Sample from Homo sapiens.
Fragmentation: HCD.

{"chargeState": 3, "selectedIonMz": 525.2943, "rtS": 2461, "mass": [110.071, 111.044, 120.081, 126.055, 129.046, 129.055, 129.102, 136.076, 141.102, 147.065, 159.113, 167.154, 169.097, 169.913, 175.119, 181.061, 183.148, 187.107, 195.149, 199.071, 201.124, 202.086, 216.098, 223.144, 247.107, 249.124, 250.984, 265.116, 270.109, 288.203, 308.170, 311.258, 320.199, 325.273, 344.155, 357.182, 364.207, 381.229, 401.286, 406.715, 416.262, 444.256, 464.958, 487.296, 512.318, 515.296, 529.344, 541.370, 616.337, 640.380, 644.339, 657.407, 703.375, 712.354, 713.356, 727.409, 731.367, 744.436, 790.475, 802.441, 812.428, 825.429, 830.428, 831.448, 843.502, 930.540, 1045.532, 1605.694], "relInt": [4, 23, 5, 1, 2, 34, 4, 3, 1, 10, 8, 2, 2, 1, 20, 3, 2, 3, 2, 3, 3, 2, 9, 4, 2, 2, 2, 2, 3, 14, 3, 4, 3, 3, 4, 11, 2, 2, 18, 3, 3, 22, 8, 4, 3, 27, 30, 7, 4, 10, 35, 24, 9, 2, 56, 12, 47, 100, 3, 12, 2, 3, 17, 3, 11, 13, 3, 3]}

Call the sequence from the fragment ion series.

The precursor ion (m/z 525.2943, charge 3+) has a neutral mass of 1572.861 Da.

Take water plus a proton (19.018) as the start and read the y series from the C-terminus:
y1 175.119: +156.101 = R
y2 288.203: +113.084 = L/I
y3 401.286: +113.083 = L/I
y4 529.344: +128.058 = Q
y5 657.407: +128.063 = Q
y6 744.436: +87.029 = S
y7 843.502: +99.066 = V
y8 930.540: +87.038 = S
MH+ minus the last y ion: 643.33 = residues left unassigned

Start at 1.007 (a proton) and follow the b series from the N-terminus:
b(n) 444.256: +443.249 = residues left unassigned
b(n) 515.296: +71.040 = A
b(n) 644.339: +129.043 = E
b(n) 731.367: +87.028 = S
b(n) 830.428: +99.061 = V
b(n) 1045.532: +215.104 = possibly N + T, or Q + S (order not shown)

What the steps support is <gap 443.249>AESVSQQLLR; they leave the rest open. Leu and Ile weigh the same, so both are written L.

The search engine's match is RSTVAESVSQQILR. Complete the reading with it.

The gap of 443.249 is RSTV, calculated 443.249.
Whole peptide: calculated 1572.858 Da, measured 1572.861.

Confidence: 0.99
Marked peaks: 159.113 is internal-SV-CO | 169.097 is internal-SV-H2O | 175.119 is y1 | 187.107 is internal-SV | 201.124 is internal-TV | 216.098 is internal-SQ | 288.203 is y2 | 344.155 is internal-SQQ | 357.182 is b7-H2O^2+ | 364.207 is y6-NH3^2+ | 401.286 is y3 | 406.715 is b8-H2O^2+ | 416.262 is a4 | 444.256 is b4 | 487.296 is a5 | 512.318 is y4-NH3 | 515.296 is b5 | 529.344 is y4 | 616.337 is a6 | 640.380 is y5-NH3 | 644.339 is b6 | 657.407 is y5 | 703.375 is a7 | 713.356 is b7-H2O | 727.409 is y6-NH3 | 731.367 is b7 | 744.436 is y6 | 802.441 is a8 | 812.428 is b8-H2O | 830.428 is b8 | 843.502 is y7 | 930.540 is y8 | 1045.532 is b10